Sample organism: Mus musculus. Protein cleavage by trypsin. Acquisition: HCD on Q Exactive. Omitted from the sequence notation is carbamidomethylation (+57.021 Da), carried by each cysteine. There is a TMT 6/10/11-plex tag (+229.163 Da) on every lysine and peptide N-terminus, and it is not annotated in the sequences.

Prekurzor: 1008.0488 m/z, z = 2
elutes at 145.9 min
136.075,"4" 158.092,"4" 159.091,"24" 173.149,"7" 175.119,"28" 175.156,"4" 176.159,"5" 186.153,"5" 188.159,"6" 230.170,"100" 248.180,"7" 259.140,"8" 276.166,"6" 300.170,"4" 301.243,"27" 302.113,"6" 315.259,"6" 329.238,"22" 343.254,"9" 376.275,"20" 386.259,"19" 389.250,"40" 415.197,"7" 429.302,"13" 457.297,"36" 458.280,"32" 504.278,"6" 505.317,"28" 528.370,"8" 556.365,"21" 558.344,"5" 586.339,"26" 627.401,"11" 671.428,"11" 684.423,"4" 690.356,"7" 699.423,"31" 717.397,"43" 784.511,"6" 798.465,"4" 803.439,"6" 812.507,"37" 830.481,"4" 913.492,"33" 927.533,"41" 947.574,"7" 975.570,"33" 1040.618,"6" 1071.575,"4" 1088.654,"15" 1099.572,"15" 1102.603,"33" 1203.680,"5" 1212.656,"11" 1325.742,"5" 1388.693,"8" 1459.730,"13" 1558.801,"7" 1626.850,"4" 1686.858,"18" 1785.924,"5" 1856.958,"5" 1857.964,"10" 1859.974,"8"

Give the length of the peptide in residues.
It has 16 residues.

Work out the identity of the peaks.
| m/z | ion |
|---|---|
| 175.119 | y1 +R |
| 276.166 | y2 +T |
| 389.250 | y3 +I |
| 504.278 | y4 +D |
| 690.356 | y5 +W |
| 803.439 | y6 +I |
| 1102.603 | y8 +WI |
| 1388.693 | y11 +GND |
| 1459.730 | y12 +A |
| 1558.801 | y13 +V |
| 1686.858 | y15 +GA |
| 329.238 | b1 +V |
| 386.259 | b2 +G |
| 457.297 | b3 +A |
| 556.365 | b4 +V |
| 627.401 | b5 +A |
| 684.423 | b6 +G |
| 798.465 | b7 +N |
| 913.492 | b8 +D |
| 1099.572 | b9 +W |
| 1212.656 | b10 +I |
| 1325.742 | b11 +I |
| 1626.850 | b13 +WD |
| 158.092 | y1-NH3 |
| 259.140 | y2-NH3 |
| 301.243 | a1 |
| 429.302 | a3 |
| 528.370 | a4 |
| 1071.575 | a9 |
| 300.170 | internal WI |
| 302.113 | internal DW |
| 415.197 | internal DWI |
| 159.091 | W immonium |
| 230.170 | tag ion |

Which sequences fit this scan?
1. VGAVAGNDWIIWDITR [99%]
Likely co-fragmented peptide: LDQLIYIPLPDEK (2+), giving y1 376.275, b2 458.280, y2 505.317, b3 586.339, b4 699.423, y4 717.397, b5 812.507, y5 830.481, y6 927.533, b6 975.570, y7 1040.618, b7 1088.654, y8 1203.680